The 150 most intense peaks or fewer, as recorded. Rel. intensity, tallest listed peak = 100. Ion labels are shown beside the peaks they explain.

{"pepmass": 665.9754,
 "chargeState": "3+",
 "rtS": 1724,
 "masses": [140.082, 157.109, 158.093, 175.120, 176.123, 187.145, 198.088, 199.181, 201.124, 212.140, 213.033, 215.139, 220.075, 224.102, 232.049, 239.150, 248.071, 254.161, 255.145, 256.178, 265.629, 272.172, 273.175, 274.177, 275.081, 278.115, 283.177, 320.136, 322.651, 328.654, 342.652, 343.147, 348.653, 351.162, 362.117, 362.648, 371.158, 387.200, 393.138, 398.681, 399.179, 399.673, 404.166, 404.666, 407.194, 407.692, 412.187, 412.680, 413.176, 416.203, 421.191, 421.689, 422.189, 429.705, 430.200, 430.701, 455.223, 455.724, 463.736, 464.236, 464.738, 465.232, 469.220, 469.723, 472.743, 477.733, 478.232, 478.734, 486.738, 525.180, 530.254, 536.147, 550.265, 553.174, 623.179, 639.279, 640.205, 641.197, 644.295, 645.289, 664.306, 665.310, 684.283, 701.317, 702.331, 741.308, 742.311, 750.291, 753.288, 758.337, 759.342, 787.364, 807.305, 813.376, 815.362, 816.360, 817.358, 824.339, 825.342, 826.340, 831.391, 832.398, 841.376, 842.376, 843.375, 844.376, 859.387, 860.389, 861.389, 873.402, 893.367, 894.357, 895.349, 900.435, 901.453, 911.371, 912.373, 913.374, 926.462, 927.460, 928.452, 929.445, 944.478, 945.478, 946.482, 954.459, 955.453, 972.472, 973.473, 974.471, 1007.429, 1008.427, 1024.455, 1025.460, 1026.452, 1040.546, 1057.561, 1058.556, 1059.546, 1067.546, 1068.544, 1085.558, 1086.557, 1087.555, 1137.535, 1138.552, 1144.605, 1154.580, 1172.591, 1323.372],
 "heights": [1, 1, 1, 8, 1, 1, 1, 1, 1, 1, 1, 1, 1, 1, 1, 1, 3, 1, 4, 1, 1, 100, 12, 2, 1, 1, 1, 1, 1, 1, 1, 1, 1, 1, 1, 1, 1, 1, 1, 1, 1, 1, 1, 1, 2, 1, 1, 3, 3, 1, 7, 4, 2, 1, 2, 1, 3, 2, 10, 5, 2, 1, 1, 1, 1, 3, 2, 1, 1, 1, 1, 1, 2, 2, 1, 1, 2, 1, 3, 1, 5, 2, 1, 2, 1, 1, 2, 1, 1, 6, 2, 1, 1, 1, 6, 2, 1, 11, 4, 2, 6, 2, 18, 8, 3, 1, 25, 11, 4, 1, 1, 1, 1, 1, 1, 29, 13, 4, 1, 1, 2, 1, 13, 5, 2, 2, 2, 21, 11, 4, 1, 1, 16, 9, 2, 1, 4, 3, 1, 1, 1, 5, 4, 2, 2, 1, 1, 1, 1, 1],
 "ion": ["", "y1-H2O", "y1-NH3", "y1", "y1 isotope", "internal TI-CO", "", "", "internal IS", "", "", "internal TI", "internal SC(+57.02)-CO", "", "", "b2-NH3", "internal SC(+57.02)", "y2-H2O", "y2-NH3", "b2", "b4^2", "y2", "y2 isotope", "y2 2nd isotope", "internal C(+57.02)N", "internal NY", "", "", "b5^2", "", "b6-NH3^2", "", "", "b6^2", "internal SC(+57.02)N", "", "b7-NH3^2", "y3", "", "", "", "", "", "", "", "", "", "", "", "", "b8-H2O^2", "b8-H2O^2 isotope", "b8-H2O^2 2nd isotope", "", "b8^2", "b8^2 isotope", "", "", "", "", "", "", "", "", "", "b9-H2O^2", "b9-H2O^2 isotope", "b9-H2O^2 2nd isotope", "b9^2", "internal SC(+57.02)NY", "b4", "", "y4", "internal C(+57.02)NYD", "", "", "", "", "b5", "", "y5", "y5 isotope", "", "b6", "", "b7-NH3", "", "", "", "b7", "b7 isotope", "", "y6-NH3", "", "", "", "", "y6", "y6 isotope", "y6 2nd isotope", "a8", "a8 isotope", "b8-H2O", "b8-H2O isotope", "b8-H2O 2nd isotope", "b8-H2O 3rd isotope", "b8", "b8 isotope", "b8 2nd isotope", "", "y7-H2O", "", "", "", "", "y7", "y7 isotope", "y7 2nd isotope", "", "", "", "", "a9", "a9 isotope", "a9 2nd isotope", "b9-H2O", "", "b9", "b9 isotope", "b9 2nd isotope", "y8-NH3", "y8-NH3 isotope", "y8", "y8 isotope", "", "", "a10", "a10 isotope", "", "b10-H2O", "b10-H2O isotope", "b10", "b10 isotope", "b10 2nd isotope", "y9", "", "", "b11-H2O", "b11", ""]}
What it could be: {"VRC(+57.02)NNGGTIISC(+57.02)NYDPR": "99%"}
Calculated mass: 1994.9051 Da
Intensity explained: 83%
Bonds covered: 14 of 16
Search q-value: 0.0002
Precursor neutral mass: 1994.904 Da
Residues the ladder does not order: V1-R2, C3-N4

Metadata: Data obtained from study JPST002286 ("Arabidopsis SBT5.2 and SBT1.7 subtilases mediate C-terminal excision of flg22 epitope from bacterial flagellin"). The study sought Arabidopsis apoplastic proteases that cleave bacterial flagellin at the C-terminus of the flg22 epitope. Proteins secreted into submerged culture medium were separated by native two-dimensional electrophoresis, active gel pieces were found with a fluorescence-quenching substrate and identified by in-gel digestion proteomics. Flagellin digests made with medium from wild-type and subtilase mutant plants were compared, and the leaf apoplast proteome was compared with the submerged culture medium proteome. The proteins underwent trypsin digestion. Fragmentation was carried out by HCD, with Q Exactive as the instrument.